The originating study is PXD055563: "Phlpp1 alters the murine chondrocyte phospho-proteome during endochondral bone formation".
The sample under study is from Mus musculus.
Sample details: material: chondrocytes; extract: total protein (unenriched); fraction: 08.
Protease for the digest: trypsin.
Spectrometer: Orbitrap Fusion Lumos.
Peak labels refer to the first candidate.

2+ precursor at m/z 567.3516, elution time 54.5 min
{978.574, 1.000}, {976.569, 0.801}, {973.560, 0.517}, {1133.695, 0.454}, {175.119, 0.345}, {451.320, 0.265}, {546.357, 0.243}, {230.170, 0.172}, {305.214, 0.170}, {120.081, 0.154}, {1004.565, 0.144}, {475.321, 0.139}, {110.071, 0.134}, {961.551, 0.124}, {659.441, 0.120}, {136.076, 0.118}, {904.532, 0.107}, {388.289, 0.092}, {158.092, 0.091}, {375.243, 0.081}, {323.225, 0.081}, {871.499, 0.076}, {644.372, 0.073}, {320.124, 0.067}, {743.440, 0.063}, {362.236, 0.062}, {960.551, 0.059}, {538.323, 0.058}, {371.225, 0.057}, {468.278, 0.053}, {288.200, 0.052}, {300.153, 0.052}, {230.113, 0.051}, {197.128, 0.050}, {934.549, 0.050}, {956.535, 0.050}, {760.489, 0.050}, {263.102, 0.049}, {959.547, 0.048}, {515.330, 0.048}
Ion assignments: 175.119 [y1 +R] | 362.236 [b1 +[TMTpro]-G] | 475.321 [b2 +I] | 546.357 [b3 +A] | 659.441 [b4 +L] | 760.489 [b5 +T] | 158.092 [y1-NH3] | 1133.695 [precursor] | 305.214 [tag ion]
Suggested sequence: [TMTpro]-GIALTQAR (prob. 0.99)
Formula: C43[13C]7H89N13[15N]2O14; Theoretical neutral mass: 1132.6889 Da; Mass error: -0.2 ppm; Matched intensity: 26%; Bonds covered: 6 of 7; Protein's organism: Mus musculus; Order taken from the database: Q6-A7